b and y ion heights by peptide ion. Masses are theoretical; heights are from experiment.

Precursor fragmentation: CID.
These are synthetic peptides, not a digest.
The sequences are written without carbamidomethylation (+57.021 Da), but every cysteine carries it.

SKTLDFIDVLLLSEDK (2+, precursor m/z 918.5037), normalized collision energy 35
```
262.140 <3> <y2>
317.182 <4> <b3>
391.182 <3> <y3>
430.266 <7> <b4>
478.214 <35> <y4>
510.274 <1> <b9 2+>
516.285 <1> <y9 2+>
545.293 <30> <b5>
591.298 <27> <y5>
623.358 <2> <b11 2+>
646.361 <2> <y11 2+>
679.900 <3> <b12 2+>
692.361 <13> <b6>
703.874 <1> <y12 2+>
704.383 <37> <y6>
723.416 <1> <b13 2+>
760.416 <2> <y13 2+>
805.445 <33> <b7>
817.467 <36> <y7>
845.451 <4> <b15 2+>
874.988 <12> <y15 2+>
920.472 <1> <b8>
1019.541 <23> <b9>
1031.562 <73> <y9>
1132.625 <28> <b10>
1144.646 <56> <y10>
1245.709 <25> <b11>
1291.714 <100> <y11>
1358.793 <37> <b12>
1406.741 <54> <y12>
1445.825 <7> <b13>
1519.825 <31> <y13>
1574.868 <5> <b14>
1620.873 <51> <y14>
1689.895 <9> <b15>
```

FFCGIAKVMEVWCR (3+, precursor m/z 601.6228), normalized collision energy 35
```
175.119 <1> <y1>
261.118 <2> <y3 2+>
295.144 <10> <b2>
310.652 <1> <y4 2+>
335.150 <4> <y2>
375.174 <1> <y5 2+>
412.710 <1> <b7 2+>
440.694 <3> <y6 2+>
455.175 <12> <b3>
462.244 <2> <b8 2+>
490.228 <3> <y7 2+>
512.196 <2> <b4>
521.229 <18> <y3>
527.764 <6> <b9 2+>
554.276 <3> <y8 2+>
589.794 <9> <y9 2+>
592.286 <18> <b10 2+>
620.297 <10> <y4>
625.280 <4> <b5>
641.820 <6> <b11 2+>
646.336 <5> <y10 2+>
674.847 <50> <y11 2+>
696.317 <3> <b6>
734.859 <1> <b12 2+>
749.340 <12> <y5>
754.862 <100> <y12 2+>
814.875 <1> <b13 2+>
824.412 <2> <b7>
828.396 <7> <y13 2+>
880.380 <5> <y6>
923.481 <4> <b8>
979.449 <1> <y7>
1054.521 <2> <b9>
1107.544 <1> <y8>
1178.581 <1> <y9>
1183.564 <1> <b10>
1282.632 <1> <b11>
1468.712 <1> <b12>
```

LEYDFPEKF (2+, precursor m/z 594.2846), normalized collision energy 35
```
166.086 <1> <y1>
243.134 <41> <b2>
294.181 <8> <y2>
334.176 <1> <y5 2+>
406.197 <5> <b3>
423.224 <3> <y3>
473.221 <6> <y7 2+>
511.745 <10> <b8 2+>
520.277 <49> <y4>
521.224 <23> <b4>
537.743 <38> <y8 2+>
667.345 <26> <y5>
668.293 <30> <b5>
765.345 <2> <b6>
782.372 <20> <y6>
894.388 <12> <b7>
945.435 <100> <y7>
1022.483 <12> <b8>
1074.478 <7> <y8>
```

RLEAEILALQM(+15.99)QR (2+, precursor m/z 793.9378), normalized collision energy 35
```
270.192 <1> <b2>
303.178 <1> <y2>
399.235 <1> <b3>
413.245 <1> <b7 2+>
448.764 <1> <b8 2+>
450.213 <1> <y3>
470.272 <1> <b4>
505.306 <1> <b9 2+>
559.305 <1> <y9 2+>
569.335 <1> <b10 2+>
578.271 <1> <y4>
594.824 <1> <y10 2+>
599.315 <1> <b5>
642.853 <1> <b11 2+>
659.345 <1> <y11 2+>
691.356 <1> <y5>
706.882 <1> <b12 2+>
712.399 <1> <b6>
715.887 <1> <y12 2+>
762.393 <100> <y6>
825.483 <1> <b7>
875.477 <1> <y7>
896.520 <1> <b8>
988.561 <1> <y8>
1009.604 <1> <b9>
1117.603 <1> <y9>
1137.663 <1> <b10>
1188.641 <1> <y10>
1284.698 <1> <b11>
1317.683 <1> <y11>
1412.757 <1> <b12>
1430.767 <1> <y12>
```

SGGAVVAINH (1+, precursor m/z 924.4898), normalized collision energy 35
```
270.120 <13> <y2>
273.119 <3> <b4>
372.188 <21> <b5>
383.204 <31> <y3>
454.241 <73> <y4>
471.256 <27> <b6>
542.293 <85> <b7>
553.309 <52> <y5>
652.378 <21> <y6>
655.377 <100> <b8>
723.415 <9> <y7>
769.420 <38> <b9>
780.436 <25> <y8>
837.458 <3> <y9>
```

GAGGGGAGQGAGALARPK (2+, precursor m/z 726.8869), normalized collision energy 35
```
243.109 <2> <b4>
244.166 <20> <y2>
300.130 <3> <b5>
357.152 <4> <b6>
400.267 <26> <y3>
428.189 <6> <b7>
471.304 <27> <y4>
485.210 <4> <b8>
513.296 <13> <y11 2+>
577.325 <16> <y13 2+>
584.388 <35> <y5>
605.836 <19> <y14 2+>
613.269 <11> <b9>
634.347 <17> <y15 2+>
653.834 <11> <b17 2+>
655.425 <13> <y6>
662.858 <87> <y16 2+>
670.290 <4> <b10>
698.376 <9> <y17 2+>
712.446 <65> <y7>
741.327 <4> <b11>
783.484 <21> <y8>
798.349 <3> <b12>
840.505 <100> <y9>
869.386 <7> <b13>
968.564 <23> <y10>
982.470 <7> <b14>
1025.585 <76> <y11>
1053.507 <10> <b15>
1096.622 <16> <y12>
1153.644 <6> <y13>
1209.608 <48> <b16>
1210.665 <23> <y14>
1267.687 <1> <y15>
1306.661 <1> <b17>
1324.708 <6> <y16>
```

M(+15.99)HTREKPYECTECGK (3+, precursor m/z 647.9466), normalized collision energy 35
```
193.578 <3> <b3 2+>
204.134 <10> <y2>
285.102 <22> <b2>
336.150 <2> <b5 2+>
364.165 <39> <y3>
386.149 <4> <b3>
400.198 <27> <b6 2+>
442.168 <2> <y7 2+>
448.724 <4> <b7 2+>
493.208 <8> <y4>
530.256 <27> <b8 2+>
542.250 <4> <b4>
572.226 <100> <y9 2+>
594.255 <19> <y5>
594.777 <47> <b9 2+>
636.273 <42> <y10 2+>
671.293 <16> <b5>
674.792 <6> <b10 2+>
700.795 <5> <y11 2+>
754.286 <36> <y6>
778.845 <17> <y12 2+>
799.388 <84> <b6>
829.369 <43> <y13 2+>
883.328 <51> <y7>
898.363 <47> <b14 2+>
1046.392 <17> <y8>
1059.504 <2> <b8>
1143.445 <35> <y9>
1188.547 <1> <b9>
```

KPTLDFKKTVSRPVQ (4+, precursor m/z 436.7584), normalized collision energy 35
```
147.076 <1> <y1>
164.105 <1> <b3 2+>
220.647 <1> <b4 2+>
226.155 <1> <b2>
246.145 <1> <y2>
250.153 <1> <y4 2+>
277.497 <1> <b7 3+>
278.160 <1> <b5 2+>
305.519 <1> <y8 3+>
320.196 <1> <b8 3+>
327.203 <1> <b3>
343.198 <1> <y3>
343.203 <1> <y6 2+>
351.695 <1> <b6 2+>
386.901 <1> <b10 3+>
397.240 <100> <y10 3+>
415.742 <1> <b7 2+>
415.912 <1> <b11 3+>
440.287 <1> <b4>
457.775 <1> <y8 2+>
467.945 <1> <b12 3+>
473.277 <1> <y12 3+>
479.790 <2> <b8 2+>
499.299 <1> <y4>
500.296 <1> <b13 3+>
506.959 <1> <y13 3+>
530.313 <1> <b9 2+>
539.310 <38> <y14 3+>
555.314 <20> <b5>
579.848 <1> <b10 2+>
586.331 <4> <y5>
595.356 <1> <y10 2+>
623.364 <1> <b11 2+>
652.870 <1> <y11 2+>
685.399 <1> <y6>
701.414 <1> <b12 2+>
702.382 <1> <b6>
709.412 <1> <y12 2+>
759.936 <1> <y13 2+>
786.447 <1> <y7>
830.477 <1> <b7>
914.542 <1> <y8>
958.572 <1> <b8>
1158.688 <1> <b10>
```

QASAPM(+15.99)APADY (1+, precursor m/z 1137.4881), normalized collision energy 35
```
358.172 <1> <b4>
368.145 <1> <y3>
455.225 <1> <b5>
465.198 <15> <y4>
536.235 <9> <y5>
602.260 <1> <b6>
673.297 <9> <b7>
683.271 <1> <y6>
770.350 <1> <b8>
780.323 <100> <y7>
841.387 <2> <b9>
851.360 <13> <y8>
938.392 <12> <y9>
956.414 <11> <b10>
1009.430 <1> <y10>
```

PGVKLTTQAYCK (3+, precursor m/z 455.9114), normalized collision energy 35
```
147.113 <3> <y1>
154.075 <1> <y2 2+>
155.081 <8> <b2>
235.607 <2> <y3 2+>
248.168 <3> <b5 2+>
254.150 <6> <b3>
271.126 <4> <y4 2+>
298.692 <6> <b6 2+>
307.143 <13> <y2>
335.155 <17> <y5 2+>
349.216 <9> <b7 2+>
382.245 <11> <b4>
385.679 <15> <y6 2+>
413.245 <26> <b8 2+>
436.203 <15> <y7 2+>
448.764 <7> <b9 2+>
470.207 <40> <y3>
492.745 <1> <y8 2+>
495.329 <6> <b5>
530.295 <4> <b10 2+>
541.244 <100> <y4>
556.792 <21> <y9 2+>
596.377 <12> <b6>
606.326 <37> <y10 2+>
610.311 <3> <b11 2+>
634.837 <84> <y11 2+>
669.302 <32> <y5>
697.424 <10> <b7>
770.350 <11> <y6>
825.483 <2> <b8>
871.398 <6> <y7>
896.520 <3> <b9>
984.482 <4> <y8>
1059.583 <2> <b10>
```

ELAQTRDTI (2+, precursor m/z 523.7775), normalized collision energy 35
```
233.150 <10> <y2>
243.134 <24> <b2>
303.166 <3> <y5 2+>
314.171 <9> <b3>
348.177 <6> <y3>
350.193 <4> <b6 2+>
367.196 <39> <y6 2+>
402.714 <63> <y7 2+>
442.230 <11> <b4>
458.230 <58> <b8 2+>
459.256 <14> <y8 2+>
504.278 <37> <y4>
543.277 <6> <b5>
605.325 <100> <y5>
699.378 <9> <b6>
733.384 <34> <y6>
804.421 <62> <y7>
814.405 <8> <b7>
915.453 <9> <b8>
917.505 <1> <y8>
```

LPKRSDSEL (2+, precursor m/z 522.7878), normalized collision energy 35
```
211.144 <2> <b2>
261.145 <1> <y2>
339.239 <1> <b3>
348.177 <2> <y3>
349.203 <3> <b6 2+>
392.719 <2> <b7 2+>
417.719 <18> <y7 2+>
457.241 <49> <b8 2+>
463.203 <1> <y4>
466.246 <100> <y8 2+>
495.340 <2> <b4>
550.235 <1> <y5>
582.372 <1> <b5>
697.399 <10> <b6>
706.337 <4> <y6>
784.431 <3> <b7>
834.432 <9> <y7>
913.474 <3> <b8>
931.484 <6> <y8>
```

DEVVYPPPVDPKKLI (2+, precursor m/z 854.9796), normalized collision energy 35
```
245.077 <3> <b2>
245.186 <3> <y2>
344.145 <15> <b3>
373.281 <2> <y3>
443.214 <15> <b4>
455.292 <1> <y8 2+>
501.376 <1> <y4>
503.818 <2> <y9 2+>
552.345 <13> <y10 2+>
598.429 <14> <y5>
606.277 <12> <b5>
633.876 <11> <y11 2+>
683.411 <3> <y12 2+>
703.330 <4> <b6>
713.456 <2> <y6>
732.890 <10> <b13 2+>
732.945 <10> <y13 2+>
789.432 <14> <b14 2+>
797.466 <21> <y14 2+>
812.524 <1> <y7>
909.577 <3> <y8>
996.504 <4> <b9>
1006.630 <9> <y9>
1103.682 <100> <y10>
1111.531 <3> <b10>
1208.583 <1> <b11>
1266.746 <17> <y11>
1336.678 <1> <b12>
1365.814 <2> <y12>
1464.773 <1> <b13>
1464.882 <1> <y13>
1593.925 <1> <y14>
```

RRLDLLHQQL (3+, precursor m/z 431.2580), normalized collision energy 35
```
132.102 <1> <y1>
157.108 <1> <b2 2+>
213.650 <1> <b3 2+>
260.160 <2> <y2>
263.143 <1> <y4 2+>
313.210 <1> <b2>
327.706 <1> <b5 2+>
376.227 <1> <y6 2+>
388.219 <100> <y3>
426.294 <1> <b3>
433.740 <1> <y7 2+>
452.777 <75> <b7 2+>
490.282 <1> <y8 2+>
516.807 <62> <b8 2+>
525.278 <2> <y4>
541.320 <2> <b4>
568.333 <1> <y9 2+>
580.836 <8> <b9 2+>
638.362 <1> <y5>
654.405 <1> <b5>
751.446 <4> <y6>
767.489 <1> <b6>
866.473 <1> <y7>
904.548 <1> <b7>
979.557 <1> <y8>
1032.606 <1> <b8>
```